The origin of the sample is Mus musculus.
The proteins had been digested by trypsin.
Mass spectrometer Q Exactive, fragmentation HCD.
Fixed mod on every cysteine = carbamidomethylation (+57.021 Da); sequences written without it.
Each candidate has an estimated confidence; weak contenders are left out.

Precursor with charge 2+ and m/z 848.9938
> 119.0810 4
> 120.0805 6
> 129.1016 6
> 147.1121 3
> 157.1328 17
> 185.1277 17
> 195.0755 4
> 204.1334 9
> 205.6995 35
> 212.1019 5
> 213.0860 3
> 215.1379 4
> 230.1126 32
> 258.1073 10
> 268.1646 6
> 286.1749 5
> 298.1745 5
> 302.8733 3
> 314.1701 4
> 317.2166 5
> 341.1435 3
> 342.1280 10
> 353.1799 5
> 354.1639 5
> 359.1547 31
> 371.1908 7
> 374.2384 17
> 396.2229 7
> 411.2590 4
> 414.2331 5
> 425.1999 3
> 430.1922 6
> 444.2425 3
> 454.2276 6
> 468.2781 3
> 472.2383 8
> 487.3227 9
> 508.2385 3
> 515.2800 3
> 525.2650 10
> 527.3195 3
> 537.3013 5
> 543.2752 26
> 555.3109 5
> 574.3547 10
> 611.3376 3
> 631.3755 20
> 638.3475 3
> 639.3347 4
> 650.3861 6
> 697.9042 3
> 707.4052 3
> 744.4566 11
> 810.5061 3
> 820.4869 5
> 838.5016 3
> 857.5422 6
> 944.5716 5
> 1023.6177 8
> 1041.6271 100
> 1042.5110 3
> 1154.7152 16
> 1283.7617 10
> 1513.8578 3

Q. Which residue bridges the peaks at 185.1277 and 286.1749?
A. Subtraction gives 101.0472, which matches the residue mass of threonine (T) (101.0477).

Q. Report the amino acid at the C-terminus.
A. K, lysine.

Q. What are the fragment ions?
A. 147.1121 is y1, 204.1334 is y2, 317.2166 is y3, 374.2384 is y4, 487.3227 is y5, 574.3547 is y6, 631.3755 is y7, 744.4566 is y8, 857.5422 is y9, 944.5716 is y10, 1041.6271 is y11, 1154.7152 is y12, 1283.7617 is y13, 185.1277 is b2, 286.1749 is b3, 414.2331 is b4, 543.2752 is b5, 129.1016 is y1-H2O, 1023.6177 is y11-H2O, 268.1646 is b3-H2O, 396.2229 is b4-H2O, 525.2650 is b5-H2O, 638.3475 is b6-H2O, 639.3347 is b6-NH3, 157.1328 is a2, 515.2800 is a5, 212.1019 is internal TQ-H2O, 215.1379 is internal IT, 230.1126 is internal TQ, 258.1073 is internal QE, 298.1745 is internal LPS, 341.1435 is internal TQE-H2O, 353.1799 is internal QEL-H2O, 359.1547 is internal TQE, 371.1908 is internal QEL, 411.2590 is internal LPSL, 468.2781 is internal PSLLG, 472.2383 is internal ITQE, 555.3109 is internal PSLLGS

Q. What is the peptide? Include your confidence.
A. AITQELPSLLGSIGLGK
Confidence: confident, 99%

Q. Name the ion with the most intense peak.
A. The signal at m/z 1041.6271 is annotated y11: the last 11 residues (PSLLGSIGLGK), charge 1+.

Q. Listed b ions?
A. b2, b3, b4 and b5.

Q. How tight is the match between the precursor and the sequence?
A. Theoretical m/z 848.9958; mass error -2.4 ppm.

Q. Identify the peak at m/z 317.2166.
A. The signal at m/z 317.2166 corresponds to y3, namely the last 3 residues (LGK), charge 1+.